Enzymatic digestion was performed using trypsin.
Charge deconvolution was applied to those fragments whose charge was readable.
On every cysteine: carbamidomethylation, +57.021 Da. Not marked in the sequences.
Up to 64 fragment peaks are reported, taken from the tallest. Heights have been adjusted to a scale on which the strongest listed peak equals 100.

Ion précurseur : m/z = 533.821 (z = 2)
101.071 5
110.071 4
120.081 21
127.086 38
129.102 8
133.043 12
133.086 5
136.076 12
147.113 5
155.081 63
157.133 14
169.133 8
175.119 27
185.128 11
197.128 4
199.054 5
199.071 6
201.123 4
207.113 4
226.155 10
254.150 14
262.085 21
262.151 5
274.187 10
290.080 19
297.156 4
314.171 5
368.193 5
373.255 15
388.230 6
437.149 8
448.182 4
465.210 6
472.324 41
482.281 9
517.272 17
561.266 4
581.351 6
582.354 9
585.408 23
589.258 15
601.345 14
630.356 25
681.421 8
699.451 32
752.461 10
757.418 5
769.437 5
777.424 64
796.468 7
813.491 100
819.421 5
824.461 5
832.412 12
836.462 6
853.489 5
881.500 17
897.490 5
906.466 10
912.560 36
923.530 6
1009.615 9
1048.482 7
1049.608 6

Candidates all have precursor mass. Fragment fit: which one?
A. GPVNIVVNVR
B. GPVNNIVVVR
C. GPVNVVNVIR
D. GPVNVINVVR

Best fit: B
The number of matched b and y ions is 10 for A, 12 for B, 8 for C and 10 for D.

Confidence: 99%
Assignments: [(813.491, "y7"), (155.081, "b2"), (472.324, "y4"), (127.086, "a2"), (912.560, "y8"), (699.451, "y6"), (175.119, "y1"), (585.408, "y5"), (373.255, "y3"), (254.150, "b3"), (226.155, "a3"), (274.187, "y2"), (1009.615, "y9"), (169.133, "PV-CO internal"), (796.468, "y7-NH3"), (465.210, "b5-NH3"), (368.193, "b4"), (197.128, "PV internal")]